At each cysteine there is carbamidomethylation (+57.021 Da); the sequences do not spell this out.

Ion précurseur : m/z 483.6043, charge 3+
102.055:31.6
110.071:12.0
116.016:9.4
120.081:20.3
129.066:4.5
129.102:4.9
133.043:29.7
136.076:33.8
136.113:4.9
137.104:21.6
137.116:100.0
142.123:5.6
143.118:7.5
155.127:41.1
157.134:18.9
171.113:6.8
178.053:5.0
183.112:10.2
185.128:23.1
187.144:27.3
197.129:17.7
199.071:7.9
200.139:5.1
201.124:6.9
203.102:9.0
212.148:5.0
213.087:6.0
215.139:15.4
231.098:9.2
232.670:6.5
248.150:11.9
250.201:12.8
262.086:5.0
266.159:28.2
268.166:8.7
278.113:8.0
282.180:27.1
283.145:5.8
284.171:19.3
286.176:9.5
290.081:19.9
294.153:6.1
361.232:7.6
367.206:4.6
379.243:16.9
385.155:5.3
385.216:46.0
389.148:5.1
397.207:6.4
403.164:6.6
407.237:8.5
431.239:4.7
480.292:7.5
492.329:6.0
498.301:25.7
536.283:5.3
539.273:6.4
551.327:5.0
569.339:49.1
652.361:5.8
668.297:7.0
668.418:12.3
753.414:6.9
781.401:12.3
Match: LK[Label:13C(6)15N(2)]EICEVALTEK[Label:13C(6)15N(2)]
Estimated confidence: confident
Modified residues: a heavy SILAC label on K2 and a heavy SILAC label on K12; Error: -1.1 ppm; Explained intensity: 53%; Cleavages seen: 10 of 11; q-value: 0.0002; Order not fixed by the main ion series: L1-K2
Ion assignments:
102.06	imm. E
133.04	imm. C(cam)
137.12	y1-H2O
155.13	y1
250.20	b2
266.16	y2-H2O
268.17	int ALT-H2O
284.17	y2
286.18	int ALT
361.23	b3-H2O
367.21	y3-H2O
379.24	b3
385.16	int EIC-H2O
385.22	y3
389.15	int CEV
403.16	int EIC
480.29	y4-H2O
492.33	b4
498.30	y4
539.27	int K[Label:13C(6)15N(2)]EIC
551.33	y5-H2O
569.34	y5
652.36	b5
781.40	b6

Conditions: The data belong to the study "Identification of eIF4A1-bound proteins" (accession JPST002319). The specimen is from Homo sapiens. Conditions of this sample: strain: HEK293; material: cells; extract: streptavidin pulldown; silac mix: light naive cells vs heavy SBP-tagged eIF4A1-expressing cells. The digest was prepared with trypsin. Mass spectrometer: Q Exactive.